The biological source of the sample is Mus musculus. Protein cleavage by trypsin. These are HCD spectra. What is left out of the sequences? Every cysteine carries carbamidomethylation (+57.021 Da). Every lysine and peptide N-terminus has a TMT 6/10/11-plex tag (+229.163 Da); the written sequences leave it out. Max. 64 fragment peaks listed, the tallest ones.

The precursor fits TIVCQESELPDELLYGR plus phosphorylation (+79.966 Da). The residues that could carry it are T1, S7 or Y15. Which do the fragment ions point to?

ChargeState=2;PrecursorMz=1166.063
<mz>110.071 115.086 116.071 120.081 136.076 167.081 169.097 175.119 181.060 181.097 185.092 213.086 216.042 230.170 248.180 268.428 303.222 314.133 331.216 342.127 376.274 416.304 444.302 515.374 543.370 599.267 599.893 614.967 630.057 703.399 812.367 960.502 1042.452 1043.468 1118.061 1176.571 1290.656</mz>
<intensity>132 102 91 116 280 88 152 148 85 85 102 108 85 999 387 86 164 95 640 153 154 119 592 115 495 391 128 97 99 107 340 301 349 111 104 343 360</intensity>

Y15 is the modified position, so the peptide reads TIVCQESELPDELLY[+79.9663]GR. Fits Y15, not S7: y8 at 1042.452 and b8 at 1176.571. ion(s): b1 at 331.216, b2 at 444.302 and b3 at 543.370 | fits: Y15 | does not fit: T1.

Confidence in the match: 99%
Fragment assignments:
136.076 Imm-Y
175.119 y1
185.092 internal-PD-CO
213.086 internal-PD
216.042 Imm-Y(ph)
230.170 whole tag
303.222 a1
331.216 b1
342.127 internal-PDE
416.304 a2
444.302 b2
515.374 a3
543.370 b3
703.399 b4
812.367 y6-H2O
960.502 b6
1042.452 y8
1176.571 b8